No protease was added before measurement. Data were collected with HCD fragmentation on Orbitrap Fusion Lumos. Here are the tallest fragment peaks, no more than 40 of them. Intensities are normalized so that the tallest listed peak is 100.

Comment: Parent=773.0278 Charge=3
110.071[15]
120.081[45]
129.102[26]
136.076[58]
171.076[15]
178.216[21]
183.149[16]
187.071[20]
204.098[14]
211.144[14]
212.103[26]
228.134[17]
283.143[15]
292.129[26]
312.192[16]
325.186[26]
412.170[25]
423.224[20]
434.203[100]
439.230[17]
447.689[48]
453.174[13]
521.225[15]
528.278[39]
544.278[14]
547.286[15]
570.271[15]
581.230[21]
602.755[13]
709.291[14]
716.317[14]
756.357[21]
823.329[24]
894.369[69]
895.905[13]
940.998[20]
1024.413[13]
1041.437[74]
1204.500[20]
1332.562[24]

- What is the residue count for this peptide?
  20 amino acid residues.

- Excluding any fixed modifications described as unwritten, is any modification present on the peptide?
  No modification to report.

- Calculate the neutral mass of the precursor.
  Taking the proton mass 1.00728 off the m/z and then multiplying by 3 gives 2316.062 Da.

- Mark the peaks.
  {"1041.44": "b9", "894.37": "b8", "136.08": "immonium Y", "447.69": "b8^2", "120.08": "immonium F", "528.28": "y5", "292.13": "YQ internal", "212.10": "PN internal", "325.19": "PNL internal", "412.17": "b7^2", "823.33": "b7", "1332.56": "b11", "581.23": "b5", "1204.50": "b10", "187.07": "y2-NH3", "228.13": "QV internal", "439.23": "PNLN internal", "110.07": "immonium H", "521.23": "b9^2", "709.29": "b6", "716.32": "b12^2", "204.10": "y2", "602.76": "b10^2", "453.17": "b4", "1024.41": "b9-NH3"}

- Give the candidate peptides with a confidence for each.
  HDEAQQNAFYQVLNMPNLNA
Confidence in the match: 99%